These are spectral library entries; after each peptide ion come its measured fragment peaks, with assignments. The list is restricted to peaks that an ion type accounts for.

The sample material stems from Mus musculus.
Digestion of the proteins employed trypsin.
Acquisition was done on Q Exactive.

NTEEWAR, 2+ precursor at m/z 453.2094
102.055   20 Imm-E, 112.087   9 Imm-R-NH3, 158.092   18 y1-NH3, 159.092   68 Imm-W
175.119   100 y1, 188.103   37 a2, 198.087   15 b2-H2O, 199.071   16 b2-NH3
203.102   12 TE-CO internal, 213.087   25 TE-H2O internal, 216.098   24 b2, 229.129   22 y2-NH3
231.097   12 TE internal, 241.082   16 EE-H2O internal, 246.156   54 y2, 258.123   4 WA internal
259.092   7 EE internal, 415.208   8 y3-NH3, 432.235   77 y3, 543.267   23 y4-H2O
561.278   75 y4, 672.309   24 y5-H2O, 690.320   70 y5, 791.366   11 y6
Est. probability: 99%